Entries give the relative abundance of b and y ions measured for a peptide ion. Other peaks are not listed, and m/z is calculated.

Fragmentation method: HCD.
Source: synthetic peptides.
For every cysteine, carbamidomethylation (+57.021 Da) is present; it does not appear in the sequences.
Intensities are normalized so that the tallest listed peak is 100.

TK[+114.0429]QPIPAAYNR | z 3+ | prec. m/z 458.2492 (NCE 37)
175.119	11	y1
236.629	2	b3++
285.156	2	b4++
289.162	3	y2
344.193	15	b2
346.180	5	y6++
452.225	6	y3
472.251	58	b3
523.262	17	y4
569.304	9	b4
594.299	25	y5
682.388	2	b5
691.352	100	y6

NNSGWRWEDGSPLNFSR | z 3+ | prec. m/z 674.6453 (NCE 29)
175.119	7	y1
229.093	37	b2
262.151	4	y2
316.125	11	b3
367.203	71	y6++
409.219	10	y3
410.719	6	y7++
523.262	43	y4
601.752	2	b10++
636.346	21	y5
645.268	3	b11++
654.304	2	y11++
715.327	6	b6
732.355	12	y12++
733.399	100	y6
820.431	7	y7
825.395	13	y13++
853.905	66	y14++
877.453	28	y8
880.892	1	b15++
897.421	87	y15++
901.406	2	b7
954.443	10	y16++
992.480	17	y9
1030.449	2	b8
1121.522	3	y10
1145.476	2	b9
1202.497	3	b10
1289.529	10	b11
1307.601	2	y11

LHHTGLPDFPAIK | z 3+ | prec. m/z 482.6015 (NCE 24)
147.113	4	y1
251.150	1	b2
273.643	8	b5++
330.185	22	b6++
378.711	2	b7++
388.209	2	b3
394.221	100	y7++
428.287	11	y4
436.225	4	b8++
509.759	2	b9++
546.278	22	b5
575.355	12	y5
659.362	35	b6
666.857	3	y12++
690.382	14	y6
787.435	46	y7
871.442	2	b8
1018.510	1	b9

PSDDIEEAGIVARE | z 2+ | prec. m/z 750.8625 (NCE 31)
185.092	21	b2
300.119	23	b3
304.162	6	y2
375.199	17	y3
415.146	100	b4
474.267	26	y4
528.230	25	b5
587.351	7	y5
644.373	44	y6
657.273	12	b6
677.336	6	b13++
715.410	43	y7
786.315	9	b7
844.452	42	y8
857.352	6	b8
914.374	3	b9
973.495	68	y9
1027.458	3	b10
1086.579	18	y10
1126.526	2	b11
1201.606	11	y11
1316.633	18	y12
1403.665	22	y13

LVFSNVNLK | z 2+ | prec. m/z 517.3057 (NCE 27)
147.113	1	y1
213.160	39	b2
360.228	2	b3
374.240	5	y3
411.229	12	y7++
460.764	1	y8++
473.308	2	y4
587.351	7	y5
674.383	21	y6
821.452	100	y7
920.520	6	y8

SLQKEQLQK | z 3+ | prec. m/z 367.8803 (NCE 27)
147.113	100	y1
201.123	55	b2
275.171	31	y2
329.182	3	b3
387.229	41	y6++
388.255	38	y3
451.259	38	y7++
507.801	21	y8++
516.314	24	y4
645.357	76	y5
773.452	31	y6